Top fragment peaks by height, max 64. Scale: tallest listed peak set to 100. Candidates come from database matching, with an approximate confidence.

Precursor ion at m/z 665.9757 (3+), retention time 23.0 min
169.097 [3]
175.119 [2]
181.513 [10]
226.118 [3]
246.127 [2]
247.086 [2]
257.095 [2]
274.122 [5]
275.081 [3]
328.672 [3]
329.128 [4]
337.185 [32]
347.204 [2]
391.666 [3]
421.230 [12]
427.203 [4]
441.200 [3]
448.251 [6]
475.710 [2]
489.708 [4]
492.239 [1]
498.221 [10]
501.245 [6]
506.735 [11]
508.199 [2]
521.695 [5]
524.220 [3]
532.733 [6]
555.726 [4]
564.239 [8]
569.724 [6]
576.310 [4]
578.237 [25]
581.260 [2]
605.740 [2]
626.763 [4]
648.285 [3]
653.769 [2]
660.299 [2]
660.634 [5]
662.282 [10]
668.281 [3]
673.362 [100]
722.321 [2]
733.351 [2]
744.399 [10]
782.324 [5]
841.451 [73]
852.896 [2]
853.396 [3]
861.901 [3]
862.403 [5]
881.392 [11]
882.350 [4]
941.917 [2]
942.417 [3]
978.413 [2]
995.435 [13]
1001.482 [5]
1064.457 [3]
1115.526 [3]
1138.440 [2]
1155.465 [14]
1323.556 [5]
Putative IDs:
1) LC(+57.02)EQHNVNC(+57.02)PAPQTTAR	secure
Modifications: carbamidomethylation on C2 and carbamidomethylation on C9; Elemental formula: C80H130N28O28S2; Theoretical neutral mass: 1994.9051 Da; Error: +0.1 ppm; Share of listed intensity explained: 84%; Bonds covered: 14 of 16; Precursor neutral mass: 1994.905 Da; Residues whose order the peaks leave open: E3-Q4, T15-A16
Peak labels:
169.097 [3] <internal PA>
175.119 [2] <y_1+>
181.513 [10] <n/a>
226.118 [3] <internal PQ>
246.127 [2] <a_2+>
247.086 [2] <internal NC(+57.02)-CO>
257.095 [2] <n/a>
274.122 [5] <b_2+>
275.081 [3] <internal NC(+57.02)>
328.672 [3] <y_6-NH3++>
329.128 [4] <internal C(+57.02)PA>
337.185 [32] <y_6++>
347.204 [2] <y_3+>
391.666 [3] <b_6++>
421.230 [12] <y_8++>
427.203 [4] <n/a>
441.200 [3] <b_7++>
448.251 [6] <y_4+>
475.710 [2] <n/a>
489.708 [4] <b_8-NH3++>
492.239 [1] <y_9-H2O++>
498.221 [10] <b_8++>
501.245 [6] <y_9++>
506.735 [11] <n/a>
508.199 [2] <n/a>
521.695 [5] <n/a>
524.220 [3] <n/a>
532.733 [6] <n/a>
555.726 [4] <n/a>
564.239 [8] <n/a>
569.724 [6] <b_9-NH3++>
576.310 [4] <y_5+>
578.237 [25] <b_9++>
581.260 [2] <n/a>
605.740 [2] <n/a>
626.763 [4] <b_10++>
648.285 [3] <n/a>
653.769 [2] <b_11-NH3++>
660.299 [2] <precursor-NH3+++>
660.634 [5] <n/a>
662.282 [10] <b_11++>
668.281 [3] <b_5+>
673.362 [100] <y_6+>
722.321 [2] <n/a>
733.351 [2] <y_13++>
744.399 [10] <y_7+>
782.324 [5] <b_6+>
841.451 [73] <y_8+>
852.896 [2] <y_15-H2O++>
853.396 [3] <y_15-NH3++>
861.901 [3] <y_15++>
862.403 [5] <y_15++ 13C>
881.392 [11] <b_7+>
882.350 [4] <n/a>
941.917 [2] <y_16++>
942.417 [3] <y_16++ 13C>
978.413 [2] <b_8-NH3+>
995.435 [13] <b_8+>
1001.482 [5] <y_9+>
1064.457 [3] <n/a>
1115.526 [3] <y_10+>
1138.440 [2] <b_9-NH3+>
1155.465 [14] <b_9+>
1323.556 [5] <b_11+>

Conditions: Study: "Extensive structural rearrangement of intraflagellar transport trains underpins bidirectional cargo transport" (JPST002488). Sample source (organism): Chlamydomonas reinhardtii. The study determines the structure of retrograde intraflagellar transport trains in Chlamydomonas cilia using cryo-electron tomography and in situ cross-linking mass spectrometry. Cilia from a temperature-sensitive dynein-2 mutant, shifted to the restrictive temperature to enrich retrograde trains, were cross-linked with DSSO during deciliation. Size-exclusion fractions of the digest were analysed by LC-MS in two independent preparations. The sample: strain: CC-4422 (dhc1b-3, mt+); genotype: dhc1b-3 temperature-sensitive dynein-2 heavy chain mutant; material: cilia; treatment: 34 °C for 10 hours, in situ DSSO cross-linking; medium: Tris-acetate-phosphate (TAP); extract: DSSO cross-linked peptides, size exclusion chromatography fraction; fraction: SEC B12. Proteins were digested with trypsin. Acquired on Orbitrap Eclipse.